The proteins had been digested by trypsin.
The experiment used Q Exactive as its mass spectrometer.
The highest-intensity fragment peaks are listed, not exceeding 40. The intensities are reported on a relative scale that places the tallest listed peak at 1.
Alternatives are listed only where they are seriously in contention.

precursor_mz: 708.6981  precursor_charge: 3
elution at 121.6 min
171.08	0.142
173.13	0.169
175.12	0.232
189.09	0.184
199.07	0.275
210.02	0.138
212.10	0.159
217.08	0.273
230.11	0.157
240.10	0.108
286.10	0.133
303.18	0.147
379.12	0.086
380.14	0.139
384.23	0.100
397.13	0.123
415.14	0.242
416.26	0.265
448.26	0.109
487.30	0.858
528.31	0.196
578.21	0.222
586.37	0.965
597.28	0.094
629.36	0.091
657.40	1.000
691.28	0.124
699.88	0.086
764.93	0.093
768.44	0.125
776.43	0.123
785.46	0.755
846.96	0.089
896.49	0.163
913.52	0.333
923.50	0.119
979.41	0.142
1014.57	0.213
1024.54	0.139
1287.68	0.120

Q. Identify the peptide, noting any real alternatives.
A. ESSEYLKC[Carbamidomethyl]LTQQAVALQR (secure, 99%)

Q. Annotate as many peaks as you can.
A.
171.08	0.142 ?
173.13	0.169 ?
175.12	0.232 y(1)
189.09	0.184 a(2)
199.07	0.275 b(2)-18
210.02	0.138 ?
212.10	0.159 internal TQ-18
217.08	0.273 b(2)
230.11	0.157 internal TQ
240.10	0.108 ?
286.10	0.133 b(3)-18
303.18	0.147 y(2)
379.12	0.086 ?
380.14	0.139 internal SEY
384.23	0.100 ?
397.13	0.123 ?
415.14	0.242 b(4)-18
416.26	0.265 y(3)
448.26	0.109 ?
487.30	0.858 y(4)
528.31	0.196 ?
578.21	0.222 b(5)-18
586.37	0.965 y(5)
597.28	0.094 ?
629.36	0.091 ?
657.40	1.000 y(6)
691.28	0.124 ?
699.88	0.086 y(12)-17^2
764.93	0.093 y(13)^2
768.44	0.125 y(7)-17
776.43	0.123 ?
785.46	0.755 y(7)
846.96	0.089 ?
896.49	0.163 y(8)-17
913.52	0.333 y(8)
923.50	0.119 ?
979.41	0.142 b(8)-18
1014.57	0.213 y(9)
1024.54	0.139 ?
1287.68	0.120 y(11)

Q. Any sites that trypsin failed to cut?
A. 1, located after K7.